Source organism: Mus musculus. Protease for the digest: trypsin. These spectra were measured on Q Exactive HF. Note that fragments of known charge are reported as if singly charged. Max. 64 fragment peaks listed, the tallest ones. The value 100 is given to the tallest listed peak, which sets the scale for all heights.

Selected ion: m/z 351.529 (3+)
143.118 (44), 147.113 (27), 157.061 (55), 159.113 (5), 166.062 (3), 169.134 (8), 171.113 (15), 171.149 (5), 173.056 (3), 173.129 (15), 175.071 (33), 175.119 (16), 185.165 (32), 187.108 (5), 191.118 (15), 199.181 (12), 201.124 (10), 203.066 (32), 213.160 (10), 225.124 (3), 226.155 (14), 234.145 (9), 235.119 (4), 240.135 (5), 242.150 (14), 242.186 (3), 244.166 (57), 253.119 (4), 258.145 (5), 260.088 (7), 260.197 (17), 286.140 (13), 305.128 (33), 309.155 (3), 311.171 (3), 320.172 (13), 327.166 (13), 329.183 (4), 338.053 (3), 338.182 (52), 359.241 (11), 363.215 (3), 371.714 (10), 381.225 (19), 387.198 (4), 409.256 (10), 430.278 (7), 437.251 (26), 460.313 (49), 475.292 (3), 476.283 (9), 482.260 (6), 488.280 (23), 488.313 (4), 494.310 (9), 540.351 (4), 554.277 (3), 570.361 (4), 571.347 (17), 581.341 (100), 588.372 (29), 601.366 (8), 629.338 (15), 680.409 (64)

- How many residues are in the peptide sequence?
  Peptide length = 10 residues.

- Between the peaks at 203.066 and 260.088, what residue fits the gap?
  The residue mass of glycine (G) is 57.021, which matches the gap of 57.022.

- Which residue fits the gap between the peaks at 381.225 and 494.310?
  The spacing of 113.085 matches leucine or isoleucine (L/I), whose residue mass is 113.084.

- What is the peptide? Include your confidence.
  SDGLVSIHPK, high, 99%

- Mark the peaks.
    581.341 y5
  680.409 y6
  244.166 y2
  338.182 int. SIH
  175.071 a2
  203.066 b2
  147.113 y1
  437.251 int. VSIH
  381.225 y3
  191.118 y3^2
  226.155 y2-H2O
  286.140 int. DGL
  320.172 int. SIH-H2O
  494.310 y4
  260.088 b3
  363.215 y3-H2O

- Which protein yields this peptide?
  ATP-dependent DNA/RNA helicase DHX36 (Dhx36, Q8VHK9), residues 856 to 865.

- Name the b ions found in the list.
  b2 and b3.